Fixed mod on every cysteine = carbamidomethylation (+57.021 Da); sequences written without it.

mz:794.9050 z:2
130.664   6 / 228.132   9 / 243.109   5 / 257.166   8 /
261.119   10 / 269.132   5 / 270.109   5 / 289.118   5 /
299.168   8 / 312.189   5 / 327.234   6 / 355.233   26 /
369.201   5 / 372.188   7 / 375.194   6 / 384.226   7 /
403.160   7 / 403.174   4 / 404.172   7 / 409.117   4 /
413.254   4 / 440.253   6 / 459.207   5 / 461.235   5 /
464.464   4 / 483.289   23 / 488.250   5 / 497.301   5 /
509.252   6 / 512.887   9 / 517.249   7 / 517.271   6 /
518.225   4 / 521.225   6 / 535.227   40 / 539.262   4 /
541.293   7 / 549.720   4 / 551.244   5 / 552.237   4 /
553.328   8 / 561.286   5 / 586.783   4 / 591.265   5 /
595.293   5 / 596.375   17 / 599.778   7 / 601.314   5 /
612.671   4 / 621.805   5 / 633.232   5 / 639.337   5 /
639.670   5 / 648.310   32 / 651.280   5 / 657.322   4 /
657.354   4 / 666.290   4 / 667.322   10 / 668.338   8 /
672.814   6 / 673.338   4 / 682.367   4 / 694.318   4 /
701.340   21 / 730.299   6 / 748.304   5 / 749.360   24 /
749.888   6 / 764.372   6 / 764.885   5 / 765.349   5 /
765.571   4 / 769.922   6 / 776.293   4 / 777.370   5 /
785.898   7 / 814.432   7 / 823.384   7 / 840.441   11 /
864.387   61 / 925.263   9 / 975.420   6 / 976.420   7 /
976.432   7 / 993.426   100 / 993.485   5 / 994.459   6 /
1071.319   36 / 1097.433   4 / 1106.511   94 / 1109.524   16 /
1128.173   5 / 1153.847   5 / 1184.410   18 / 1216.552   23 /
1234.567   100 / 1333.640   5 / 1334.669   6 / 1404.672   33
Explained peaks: 228.132 = internal-VQ; 299.168 = internal-AVQ; 355.233 = b4; 375.194 = y3; 459.207 = internal-LEDT; 483.289 = b5; 535.227 = y4; 596.375 = b6; 648.310 = y5; 667.322 = y11(2+); 749.360 = y6; 785.898 = p-18(2+); 840.441 = b8; 864.387 = y7; 975.420 = y8-18; 976.420 = y8-18 iso1; 993.426 = y8; 1106.511 = y9; 1216.552 = y10-18; 1234.567 = y10; 1333.640 = y11; 1404.672 = y12
Rank 1: AIAVQLEDTICAER
Confidence: near certain, 99%
Formula: C66H113N19O24S | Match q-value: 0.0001

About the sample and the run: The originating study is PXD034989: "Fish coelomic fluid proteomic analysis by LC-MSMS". The peptides result from digestion with trypsin. Spectra were acquired on timsTOF Pro.